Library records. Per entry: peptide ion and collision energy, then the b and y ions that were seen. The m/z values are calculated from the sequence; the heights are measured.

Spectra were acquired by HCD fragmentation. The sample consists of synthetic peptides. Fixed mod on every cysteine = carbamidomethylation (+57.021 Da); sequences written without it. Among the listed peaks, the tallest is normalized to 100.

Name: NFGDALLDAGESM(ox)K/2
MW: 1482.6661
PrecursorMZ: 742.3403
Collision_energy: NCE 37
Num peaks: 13
147.113 100 y1
262.119 69 b2
294.148 74 y2
319.140 31 b3
381.180 100 y3
434.167 45 b4
505.204 18 b5
510.223 29 y4
567.244 56 y5
618.288 24 b6
638.281 85 y6
753.308 87 y7
866.392 68 y8

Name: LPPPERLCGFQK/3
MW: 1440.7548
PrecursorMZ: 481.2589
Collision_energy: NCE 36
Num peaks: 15
147.113 32 y1
211.144 17 b2
240.134 12 y4^2
275.171 6 y2
422.240 1 y3
519.263 1 y8^2
567.790 78 y9^2
616.316 100 y10^2
639.292 4 y5
664.843 4 y11^2
752.376 2 y6
908.477 2 y7
1037.520 5 y8
1134.572 38 y9
1231.625 4 y10

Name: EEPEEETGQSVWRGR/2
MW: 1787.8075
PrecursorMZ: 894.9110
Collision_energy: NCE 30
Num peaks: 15
175.119 5 y1
232.140 6 y2
259.092 5 b2
356.145 8 b3
388.242 1 y3
473.254 1 y8^2
485.188 5 b4
523.778 12 y9^2
574.321 2 y4
588.299 10 y10^2
614.230 2 b5
652.821 15 y11^2
765.868 100 y13^2
830.390 27 y14^2
1046.549 2 y9

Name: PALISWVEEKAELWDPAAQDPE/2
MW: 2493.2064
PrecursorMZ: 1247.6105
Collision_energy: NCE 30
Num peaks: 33
148.060 2 y1
169.097 40 b2
245.113 100 y2
282.181 63 b3
360.140 25 y3
395.265 20 b4
482.297 12 b5
488.199 7 y4
559.236 3 y5
630.273 1 y6
668.377 10 b6
677.356 1 b12^2
727.326 34 y7
733.898 1 b13^2
767.445 9 b7
826.938 1 b14^2
842.353 4 y8
884.451 3 b15^2
896.488 6 b8
932.978 1 b16^2
968.496 1 b17^2
1004.015 1 b18^2
1025.530 8 b9
1028.432 1 y9
1141.516 1 y10
1153.625 5 b10
1224.662 8 b11
1353.705 13 b12
1466.789 8 b13
1598.733 1 y14
1652.868 4 b14
1727.776 1 y15
1767.895 9 b15

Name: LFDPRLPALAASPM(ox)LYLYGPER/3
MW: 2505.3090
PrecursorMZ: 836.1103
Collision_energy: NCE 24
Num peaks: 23
175.119 9 y1
261.160 4 b2
401.214 6 y3
458.236 33 y4
547.821 19 b10^2
583.340 19 b11^2
621.299 29 y5
626.856 22 b12^2
627.813 100 y10^2
671.329 27 y11^2
734.383 23 y6
748.900 10 b14^2
805.442 13 b15^2
886.974 11 b16^2
897.446 26 y7
910.515 7 b8
1010.531 13 y8
1023.599 10 b9
1094.636 15 b10
1165.673 16 b11
1252.705 35 b12
1254.619 43 y10
1341.651 10 y11

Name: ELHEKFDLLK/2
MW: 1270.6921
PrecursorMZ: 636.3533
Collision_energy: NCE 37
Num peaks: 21
147.113 100 y1
243.134 4 b2
260.197 44 y2
318.192 2 y5^2
373.281 27 y3
380.193 72 b3
450.217 7 b7^2
488.308 11 y4
506.759 6 b8^2
509.235 29 b4
515.290 55 y8^2
571.832 7 y9^2
635.376 21 y5
637.330 9 b5
763.471 29 y6
784.399 7 b6
892.514 35 y7
899.426 26 b7
1012.510 20 b8
1029.573 15 y8
1125.594 5 b9

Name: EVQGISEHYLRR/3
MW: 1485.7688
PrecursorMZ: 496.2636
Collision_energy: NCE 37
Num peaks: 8
175.119 100 y1
229.118 5 b2
372.717 17 y5^2
437.238 7 y6^2
480.754 28 y7^2
537.296 9 y8^2
565.807 53 y9^2
629.836 24 y10^2

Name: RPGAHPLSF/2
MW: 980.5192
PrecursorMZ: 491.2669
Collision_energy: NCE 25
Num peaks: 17
166.086 11 y1
253.118 17 y2
254.161 3 b2
260.143 4 b5^2
308.669 18 b6^2
365.211 87 b7^2
366.202 1 y3
382.220 3 b4
408.727 63 b8^2
463.255 43 y4
519.279 100 b5
600.314 2 y5
616.331 2 b6
728.373 2 y7
729.415 15 b7
816.448 4 b8
825.425 3 y8

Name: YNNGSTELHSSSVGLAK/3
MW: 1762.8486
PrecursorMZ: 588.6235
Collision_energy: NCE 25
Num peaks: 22
147.113 6 y1
218.150 4 y2
278.114 34 b2
388.255 3 y4
392.156 5 b3
443.243 8 y9^2
449.178 1 b4
499.785 10 y10^2
552.241 1 b10^2
564.306 8 y11^2
614.830 15 y12^2
658.346 11 y13^2
661.388 4 y7
686.857 45 y14^2
743.878 100 y15^2
748.420 11 y8
766.300 1 b7
800.900 47 y16^2
809.379 3 b16^2
885.479 8 y9
998.563 1 y10
1127.605 1 y11

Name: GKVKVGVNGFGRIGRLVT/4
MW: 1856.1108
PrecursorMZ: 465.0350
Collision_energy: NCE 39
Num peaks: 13
120.066 46 y1
186.124 50 b2
285.192 23 b3
436.277 10 y8^2
438.266 8 b13^3
509.811 9 y9^2
538.322 88 y10^2
569.377 9 b6
595.344 82 y11^2
658.425 15 y6
673.389 100 y13^2
722.923 93 y14^2
786.970 10 y15^2

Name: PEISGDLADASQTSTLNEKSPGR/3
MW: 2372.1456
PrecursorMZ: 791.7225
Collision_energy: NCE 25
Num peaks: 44
175.119 2 y1
227.103 100 b2
232.140 1 y2
272.664 2 y5^2
329.193 15 y3
340.187 39 b3
394.206 2 y7^2
416.225 18 y4
427.219 13 b4
450.749 2 y8^2
484.240 2 b5
501.272 2 y9^2
544.320 6 y5
544.788 3 y10^2
595.312 5 y11^2
599.267 14 b6
659.341 3 y12^2
673.363 3 y6
702.857 7 y13^2
712.351 7 b7
738.376 17 y14^2
783.388 8 b8
787.406 11 y7
795.890 20 y15^2
831.408 28 y16^2
887.950 18 y17^2
898.415 7 b9
900.490 5 y8
945.464 9 y18^2
969.452 3 b10
973.974 26 y19^2
1001.537 4 y9
1017.490 64 y20^2
1022.987 2 b20^2
1056.484 2 b11
1074.032 51 y21^2
1088.569 7 y10
1138.554 11 y22^2
1184.543 1 b12
1189.617 6 y11
1317.676 2 y12
1404.708 2 y13
1475.745 1 y14
1590.772 1 y15

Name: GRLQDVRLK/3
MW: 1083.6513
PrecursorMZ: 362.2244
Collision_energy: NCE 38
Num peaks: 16
147.113 27 y1
208.653 1 y3^2
214.130 100 b2
228.140 1 b4^2
258.187 37 y4^2
260.197 13 y2
327.214 36 b3
413.238 12 b7^2
416.298 58 y3
455.272 24 b4
469.780 1 b8^2
515.366 36 y4
570.299 81 b5
630.393 17 y5
669.368 10 b6
758.452 2 y6

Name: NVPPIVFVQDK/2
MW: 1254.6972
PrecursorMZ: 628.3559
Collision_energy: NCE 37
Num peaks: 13
147.113 23 y1
214.119 21 b2
262.140 24 y2
311.171 8 b3
390.198 19 y3
473.274 48 y8^2
489.267 24 y4
521.800 100 y9^2
636.335 54 y5
735.404 82 y6
848.488 32 y7
945.540 69 y8
1042.593 47 y9

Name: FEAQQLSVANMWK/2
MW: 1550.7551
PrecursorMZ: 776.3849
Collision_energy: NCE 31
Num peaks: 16
147.113 15 y1
277.118 92 b2
333.192 28 y2
348.155 30 b3
464.233 17 y3
476.214 13 b4
578.276 24 y4
604.273 14 b5
649.313 46 y5
717.357 5 b6
748.381 25 y6
835.413 100 y7
948.497 77 y8
1076.556 47 y9
1204.614 10 y10
1275.651 28 y11